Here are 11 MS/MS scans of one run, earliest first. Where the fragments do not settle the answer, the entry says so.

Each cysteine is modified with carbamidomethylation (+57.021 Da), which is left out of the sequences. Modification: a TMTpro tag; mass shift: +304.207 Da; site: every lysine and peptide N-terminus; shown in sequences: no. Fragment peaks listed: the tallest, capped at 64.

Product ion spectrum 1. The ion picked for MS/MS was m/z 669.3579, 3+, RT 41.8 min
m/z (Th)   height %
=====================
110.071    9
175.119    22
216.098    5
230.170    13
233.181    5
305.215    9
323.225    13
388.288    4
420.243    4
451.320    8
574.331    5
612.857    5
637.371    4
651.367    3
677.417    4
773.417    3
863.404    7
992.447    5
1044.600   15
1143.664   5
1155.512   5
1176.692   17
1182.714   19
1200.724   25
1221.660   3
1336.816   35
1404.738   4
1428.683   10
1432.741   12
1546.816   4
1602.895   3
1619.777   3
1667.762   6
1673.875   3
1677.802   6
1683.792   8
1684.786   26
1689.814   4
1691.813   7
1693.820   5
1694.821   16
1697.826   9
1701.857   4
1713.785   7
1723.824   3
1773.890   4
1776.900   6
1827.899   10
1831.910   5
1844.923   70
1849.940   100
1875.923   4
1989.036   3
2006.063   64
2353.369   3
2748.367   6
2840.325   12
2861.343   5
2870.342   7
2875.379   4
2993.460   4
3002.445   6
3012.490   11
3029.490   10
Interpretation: NKYECEIQASR (0.90)
Mass error: -1.5 ppm | Taxon: Rattus norvegicus
Identified fragments: {"175.119": "y1", "305.215": "intact tag", "574.331": "y5", "773.417": "b7^2", "863.404": "y7", "992.447": "y8", "1143.664": "b4", "1155.512": "y9", "1404.738": "a6", "1432.741": "b6", "1673.875": "b8", "2006.063": "parent"}

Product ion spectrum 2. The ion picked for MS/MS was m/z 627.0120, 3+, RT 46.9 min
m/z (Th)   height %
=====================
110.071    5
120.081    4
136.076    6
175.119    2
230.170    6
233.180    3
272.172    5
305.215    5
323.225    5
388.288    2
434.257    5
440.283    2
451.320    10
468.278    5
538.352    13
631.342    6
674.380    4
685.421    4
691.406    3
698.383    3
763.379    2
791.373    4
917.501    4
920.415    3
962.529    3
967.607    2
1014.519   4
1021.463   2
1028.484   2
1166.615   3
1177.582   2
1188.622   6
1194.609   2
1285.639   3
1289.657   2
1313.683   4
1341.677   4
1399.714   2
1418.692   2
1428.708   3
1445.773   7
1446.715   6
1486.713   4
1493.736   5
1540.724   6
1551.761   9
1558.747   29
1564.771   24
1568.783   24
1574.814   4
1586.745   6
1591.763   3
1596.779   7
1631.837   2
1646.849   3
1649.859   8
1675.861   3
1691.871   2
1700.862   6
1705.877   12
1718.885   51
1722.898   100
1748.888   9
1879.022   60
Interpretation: ETRPEGGYFSK (0.99)
Mass error: +0.5 ppm
Identified fragments: {"120.081": "imm. F", "136.076": "imm. Y", "305.215": "intact tag", "434.257": "b1", "451.320": "y1", "538.352": "y2", "674.380": "b3-NH3", "685.421": "y3", "691.406": "b3", "917.501": "b5", "962.529": "y6", "1014.519": "b7-NH3", "1166.615": "a8", "1177.582": "b8-NH3", "1188.622": "y8", "1194.609": "b8", "1313.683": "a9", "1341.677": "b9", "1428.708": "b10", "1445.773": "y10", "1879.022": "parent"}

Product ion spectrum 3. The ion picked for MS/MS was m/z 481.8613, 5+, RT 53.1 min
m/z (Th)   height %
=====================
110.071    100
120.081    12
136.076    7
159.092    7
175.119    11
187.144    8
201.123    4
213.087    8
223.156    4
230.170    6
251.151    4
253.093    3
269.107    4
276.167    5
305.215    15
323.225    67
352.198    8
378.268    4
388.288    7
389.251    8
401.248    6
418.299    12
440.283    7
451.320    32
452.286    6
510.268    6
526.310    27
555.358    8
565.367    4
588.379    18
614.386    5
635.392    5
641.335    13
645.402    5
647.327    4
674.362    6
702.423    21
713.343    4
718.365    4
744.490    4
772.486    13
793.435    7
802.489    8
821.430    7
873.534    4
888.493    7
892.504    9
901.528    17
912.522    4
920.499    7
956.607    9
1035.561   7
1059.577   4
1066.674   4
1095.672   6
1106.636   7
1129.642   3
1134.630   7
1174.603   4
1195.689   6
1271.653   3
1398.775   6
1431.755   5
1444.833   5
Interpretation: TIHMTFVPDEEVGGHK (0.98)
Mass error: -0.2 ppm
Identified fragments: {"110.071": "imm. H", "120.081": "imm. F", "305.215": "intact tag", "378.268": "a1", "401.248": "y5^2", "451.320": "y1", "588.379": "y2", "645.402": "y3", "702.423": "y4", "888.493": "b5", "912.522": "y6-H2O", "1035.561": "b6", "1059.577": "y7", "1106.636": "a7", "1134.630": "b7", "1174.603": "y8", "1271.653": "y9"}

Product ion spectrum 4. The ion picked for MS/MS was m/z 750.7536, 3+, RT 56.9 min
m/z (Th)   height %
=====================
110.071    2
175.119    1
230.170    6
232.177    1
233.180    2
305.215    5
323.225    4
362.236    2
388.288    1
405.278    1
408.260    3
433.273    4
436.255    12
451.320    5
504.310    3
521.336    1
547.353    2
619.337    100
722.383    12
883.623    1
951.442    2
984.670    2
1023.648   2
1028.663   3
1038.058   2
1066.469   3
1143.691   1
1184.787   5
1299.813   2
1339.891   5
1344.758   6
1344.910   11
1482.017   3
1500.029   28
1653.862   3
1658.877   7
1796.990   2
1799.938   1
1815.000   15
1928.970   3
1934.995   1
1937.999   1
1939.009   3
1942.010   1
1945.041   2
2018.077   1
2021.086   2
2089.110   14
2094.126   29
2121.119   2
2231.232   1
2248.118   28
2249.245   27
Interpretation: MPSESDDSLTKK (0.90)
Mass error: -0.2 ppm | Taxon: Rattus norvegicus
Identified fragments: {"305.215": "intact tag", "408.260": "a1", "436.255": "b1", "451.320": "y1", "883.623": "y2", "951.442": "b6", "984.670": "y3", "1066.469": "b7", "1184.787": "y5", "1299.813": "y6", "1796.990": "y11-H2O", "1799.938": "b11", "1815.000": "y11"}

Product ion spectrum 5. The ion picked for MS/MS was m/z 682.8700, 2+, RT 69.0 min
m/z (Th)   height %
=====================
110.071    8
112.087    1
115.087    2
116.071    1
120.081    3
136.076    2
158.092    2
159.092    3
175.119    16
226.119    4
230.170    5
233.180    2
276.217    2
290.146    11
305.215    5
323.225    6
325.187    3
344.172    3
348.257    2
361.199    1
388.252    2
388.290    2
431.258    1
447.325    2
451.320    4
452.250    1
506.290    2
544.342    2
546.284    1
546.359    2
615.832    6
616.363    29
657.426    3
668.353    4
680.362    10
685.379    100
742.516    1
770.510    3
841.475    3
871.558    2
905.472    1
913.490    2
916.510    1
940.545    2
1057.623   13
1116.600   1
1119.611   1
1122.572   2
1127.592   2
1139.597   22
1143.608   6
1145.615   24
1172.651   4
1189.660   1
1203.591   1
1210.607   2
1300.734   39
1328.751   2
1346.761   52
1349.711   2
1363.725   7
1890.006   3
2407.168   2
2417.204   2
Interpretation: M[Oxidation]LDPQVWR (0.99)
Mass error: +0.8 ppm | Taxon: Rattus norvegicus
Identified fragments: {"112.087": "imm. R-NH3", "158.092": "y1-NH3", "159.092": "imm. W", "175.119": "y1", "305.215": "intact tag", "325.187": "PQV internal", "344.172": "y2-NH3", "361.199": "y2", "452.250": "b1", "616.363": "b3-CH4SO", "668.353": "y5-NH3", "680.362": "b3", "685.379": "y5", "841.475": "b5-CH4SO", "905.472": "b5", "913.490": "y7", "940.545": "b6-CH4SO"}

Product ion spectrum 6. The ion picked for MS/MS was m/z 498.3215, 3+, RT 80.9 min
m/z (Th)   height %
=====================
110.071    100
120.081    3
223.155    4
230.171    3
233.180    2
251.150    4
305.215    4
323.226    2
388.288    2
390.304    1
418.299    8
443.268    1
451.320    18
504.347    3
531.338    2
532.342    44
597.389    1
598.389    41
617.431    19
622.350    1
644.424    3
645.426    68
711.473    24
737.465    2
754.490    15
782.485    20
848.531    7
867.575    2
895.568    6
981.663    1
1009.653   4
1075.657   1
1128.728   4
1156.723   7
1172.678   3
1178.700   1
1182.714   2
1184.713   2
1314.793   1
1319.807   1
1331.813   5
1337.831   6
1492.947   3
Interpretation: LNLHLFK (0.75); alternatively LNIHIFK (0.25)
I/L variants: identical fragment masses.
Identified fragments under the best match: {"110.071": "imm. H", "120.081": "imm. F", "223.155": "LH-CO internal", "251.150": "LH internal", "305.215": "intact tag", "390.304": "a1", "418.299": "b1", "451.320": "y1", "504.347": "a2", "532.342": "b2", "598.389": "y2", "617.431": "a3", "645.426": "b3", "711.473": "y3", "754.490": "a4", "782.485": "b4", "848.531": "y4", "867.575": "a5", "895.568": "b5", "1075.657": "y6", "1492.947": "parent"}

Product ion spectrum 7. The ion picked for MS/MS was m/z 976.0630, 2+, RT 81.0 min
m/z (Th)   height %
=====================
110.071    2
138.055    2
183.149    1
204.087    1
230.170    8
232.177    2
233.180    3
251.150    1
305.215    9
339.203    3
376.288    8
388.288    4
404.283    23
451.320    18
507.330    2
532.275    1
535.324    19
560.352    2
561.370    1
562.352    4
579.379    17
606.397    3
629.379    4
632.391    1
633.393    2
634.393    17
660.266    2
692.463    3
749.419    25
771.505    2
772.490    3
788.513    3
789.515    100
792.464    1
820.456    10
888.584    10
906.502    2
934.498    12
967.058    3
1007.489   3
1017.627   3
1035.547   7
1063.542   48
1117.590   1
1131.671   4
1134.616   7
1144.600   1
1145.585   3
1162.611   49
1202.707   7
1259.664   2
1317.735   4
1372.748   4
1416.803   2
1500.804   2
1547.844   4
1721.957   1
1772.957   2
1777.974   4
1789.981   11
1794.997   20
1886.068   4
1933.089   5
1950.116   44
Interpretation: VMVDANEVPIQK (0.99)
Mass error: +0.5 ppm | Taxon: Rattus norvegicus
Identified fragments: {"305.215": "intact tag", "339.203": "PIQ internal", "376.288": "a1", "404.283": "b1", "451.320": "y1", "507.330": "a2", "535.324": "b2", "561.370": "y2-H2O", "562.352": "y2-NH3", "579.379": "y2", "606.397": "a3", "634.393": "b3", "692.463": "y3", "749.419": "b4", "771.505": "y4-H2O", "772.490": "y4-NH3", "789.515": "y4", "792.464": "a5", "820.456": "b5", "888.584": "y5", "906.502": "a6", "934.498": "b6", "967.058": "parent-H2O^2", "1017.627": "y6", "1035.547": "a7", "1063.542": "b7", "1131.671": "y7", "1134.616": "a8", "1144.600": "b8-H2O", "1145.585": "b8-NH3", "1162.611": "b8", "1202.707": "y8", "1259.664": "b9", "1317.735": "y9", "1372.748": "b10", "1416.803": "y10", "1500.804": "b11", "1547.844": "y11"}

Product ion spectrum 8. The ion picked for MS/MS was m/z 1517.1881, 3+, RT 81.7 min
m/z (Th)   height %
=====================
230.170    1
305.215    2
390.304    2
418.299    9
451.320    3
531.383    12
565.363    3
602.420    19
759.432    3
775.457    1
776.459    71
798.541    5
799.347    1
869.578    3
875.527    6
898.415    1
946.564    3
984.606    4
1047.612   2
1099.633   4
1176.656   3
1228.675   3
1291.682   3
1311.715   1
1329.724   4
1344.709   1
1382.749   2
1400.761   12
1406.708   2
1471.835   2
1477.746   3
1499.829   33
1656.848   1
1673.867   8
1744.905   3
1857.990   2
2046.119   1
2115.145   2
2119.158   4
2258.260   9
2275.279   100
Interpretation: LIAPVADDETAVPNNKITVVGVGQVGM[Oxidation]ACAISILGK (0.90)
Mass error: -1.2 ppm | Taxon: Rattus norvegicus
Identified fragments: {"305.215": "intact tag", "390.304": "a1", "418.299": "b1", "451.320": "y1", "531.383": "b2", "602.420": "b3", "798.541": "b5", "869.578": "b6", "984.606": "b7", "1099.633": "b8", "1228.675": "b9", "1311.715": "b10-H2O", "1329.724": "b10", "1382.749": "b11-H2O", "1400.761": "b11", "1471.835": "a12", "1499.829": "b12", "2275.279": "y20-H2O"}

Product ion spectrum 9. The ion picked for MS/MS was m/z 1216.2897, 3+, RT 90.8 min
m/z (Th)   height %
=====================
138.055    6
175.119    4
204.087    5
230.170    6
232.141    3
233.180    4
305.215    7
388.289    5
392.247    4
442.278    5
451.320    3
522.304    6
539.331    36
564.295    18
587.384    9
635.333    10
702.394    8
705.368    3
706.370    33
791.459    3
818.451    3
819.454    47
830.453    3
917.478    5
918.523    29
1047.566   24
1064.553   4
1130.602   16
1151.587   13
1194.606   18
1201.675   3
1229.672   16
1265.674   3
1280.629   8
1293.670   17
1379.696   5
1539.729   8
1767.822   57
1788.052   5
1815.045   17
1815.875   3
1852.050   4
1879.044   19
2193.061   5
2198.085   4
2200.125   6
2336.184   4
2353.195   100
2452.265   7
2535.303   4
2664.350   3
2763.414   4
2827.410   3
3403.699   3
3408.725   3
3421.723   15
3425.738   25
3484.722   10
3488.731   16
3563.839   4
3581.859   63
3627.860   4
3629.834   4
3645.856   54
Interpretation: SGDAAIVEM[Oxidation]VPGKPMCVESFSQYPPLGR (0.99)
Mass error: -0.5 ppm
Identified fragments: {"175.119": "y1", "232.141": "y2", "305.215": "intact tag", "392.247": "b1", "442.278": "y4", "522.304": "y5-NH3", "539.331": "y5", "564.295": "b3", "587.384": "PGK internal", "635.333": "b4", "702.394": "y6", "706.370": "b5", "791.459": "a6", "819.454": "b6", "830.453": "y7", "917.478": "y8", "918.523": "b7", "1047.566": "b8", "1064.553": "y9", "1130.602": "b9-CH4SO", "1151.587": "y10", "1194.606": "b9", "1229.672": "b10-CH4SO", "1265.674": "a10", "1280.629": "y11", "1293.670": "b10", "1379.696": "y12", "1539.729": "y13", "1767.822": "y15", "2200.125": "y16", "2336.184": "y18-H2O"}

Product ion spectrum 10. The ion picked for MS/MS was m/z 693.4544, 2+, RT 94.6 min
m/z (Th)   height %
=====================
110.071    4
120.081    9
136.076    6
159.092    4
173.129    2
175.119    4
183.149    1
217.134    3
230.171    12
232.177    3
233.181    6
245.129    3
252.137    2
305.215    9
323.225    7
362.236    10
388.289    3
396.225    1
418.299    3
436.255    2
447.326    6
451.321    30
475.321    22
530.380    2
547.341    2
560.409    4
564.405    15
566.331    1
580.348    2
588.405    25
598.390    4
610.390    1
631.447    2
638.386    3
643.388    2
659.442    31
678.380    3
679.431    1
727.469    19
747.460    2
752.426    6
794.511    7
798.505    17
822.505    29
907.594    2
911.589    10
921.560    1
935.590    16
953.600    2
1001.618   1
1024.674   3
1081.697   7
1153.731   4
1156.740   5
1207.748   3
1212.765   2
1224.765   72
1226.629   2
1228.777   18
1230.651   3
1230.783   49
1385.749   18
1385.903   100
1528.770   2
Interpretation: GLLAYLK (0.99)
Mass error: +0.2 ppm | Taxon: Rattus norvegicus
Identified fragments: {"136.076": "imm. Y", "305.215": "intact tag", "362.236": "b1", "447.326": "a2", "451.321": "y1", "475.321": "b2", "560.409": "a3", "564.405": "y2", "588.405": "b3", "631.447": "a4", "659.442": "b4", "727.469": "y3", "794.511": "a5", "798.505": "y4", "822.505": "b5", "907.594": "a6", "911.589": "y5", "935.590": "b6", "1024.674": "y6", "1385.903": "parent"}

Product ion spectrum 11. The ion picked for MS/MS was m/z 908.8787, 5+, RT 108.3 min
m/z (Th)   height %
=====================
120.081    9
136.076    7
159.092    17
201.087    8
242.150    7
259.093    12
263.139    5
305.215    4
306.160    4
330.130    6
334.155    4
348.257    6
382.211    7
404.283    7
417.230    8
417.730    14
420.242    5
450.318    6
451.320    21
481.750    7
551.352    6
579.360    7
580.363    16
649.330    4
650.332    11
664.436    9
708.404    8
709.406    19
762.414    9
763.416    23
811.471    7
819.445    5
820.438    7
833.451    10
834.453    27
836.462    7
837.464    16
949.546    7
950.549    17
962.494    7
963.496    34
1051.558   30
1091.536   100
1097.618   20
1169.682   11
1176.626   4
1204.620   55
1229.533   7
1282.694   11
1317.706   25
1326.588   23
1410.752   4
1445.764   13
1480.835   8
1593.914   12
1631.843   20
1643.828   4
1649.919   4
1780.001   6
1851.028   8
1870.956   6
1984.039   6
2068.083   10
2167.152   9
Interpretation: DPYGKPVDLWACGVILYILLVGYPPFWDEDQHR (0.90)
Mass error: -0.3 ppm | Taxon: Rattus norvegicus
Identified fragments: {"120.081": "imm. F", "136.076": "imm. Y", "159.092": "imm. W", "305.215": "intact tag", "420.242": "b1", "1169.682": "b5", "1229.533": "y9", "1326.588": "y10", "1480.835": "b8", "1593.914": "b9", "1780.001": "b10", "1851.028": "b11", "2068.083": "b13", "2167.152": "b14"}

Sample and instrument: Sample: Rattus norvegicus. Conditions of this sample: material: hippocampus; time: young adult (8 weeks old at start); tmt mix: ethanol gavage and water gavage rats; fraction: 2. Digested with trypsin. The instrument used was Q Exactive HF.